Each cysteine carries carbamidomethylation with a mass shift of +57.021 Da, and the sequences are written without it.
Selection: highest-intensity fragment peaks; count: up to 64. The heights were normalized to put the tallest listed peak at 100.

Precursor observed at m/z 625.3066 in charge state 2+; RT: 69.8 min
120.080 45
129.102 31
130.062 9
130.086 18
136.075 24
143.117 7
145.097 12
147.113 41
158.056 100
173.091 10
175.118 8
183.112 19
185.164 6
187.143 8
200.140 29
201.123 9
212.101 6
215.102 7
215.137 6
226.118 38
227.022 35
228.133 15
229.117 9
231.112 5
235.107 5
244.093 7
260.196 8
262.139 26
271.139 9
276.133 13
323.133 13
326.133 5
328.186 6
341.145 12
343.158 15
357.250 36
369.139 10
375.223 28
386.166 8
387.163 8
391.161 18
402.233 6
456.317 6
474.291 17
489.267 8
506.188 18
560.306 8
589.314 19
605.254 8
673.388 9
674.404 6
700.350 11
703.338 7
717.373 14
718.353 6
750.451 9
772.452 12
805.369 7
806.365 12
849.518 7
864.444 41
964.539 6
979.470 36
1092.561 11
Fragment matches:
147.11: y1
262.14: y2
375.22: y3
474.29: y4
589.31: y5
717.37: y6
864.44: y7
979.47: y8
1092.56: y9
158.06: b1
271.14: b2
386.17: b3
129.10: y1-H2O
130.09: y1-NH3
700.35: y6-NH3
369.14: b3-NH3
130.06: a1
201.12: LD-CO internal
215.10: DV internal
229.12: LD internal
244.09: QD internal
276.13: FQ internal
328.19: DVL internal
343.16: QDV internal
391.16: DFQ internal
506.19: DFQD internal
120.08: immonium F
Best match: (carb)-NLDFQDVLDK
Chance of being right: 90%
Modified residues: carbamylation on the N-terminus | Formula: C54H84N14O20 | Monoisotopic mass: 1248.5986 Da | Explained intensity: 57% | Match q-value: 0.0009 | Species: Homo sapiens | Observed mass: 1248.599 Da

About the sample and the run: Derived from Homo sapiens. Experimental condition: strain: HepG2-NTCP-K7; material: cell extract; time: 5 min; extract: streptavidin bead pull-down, urea elution. The proteins underwent trypsin digestion. Instrument = Orbitrap Exploris 480; fragmentation = HCD.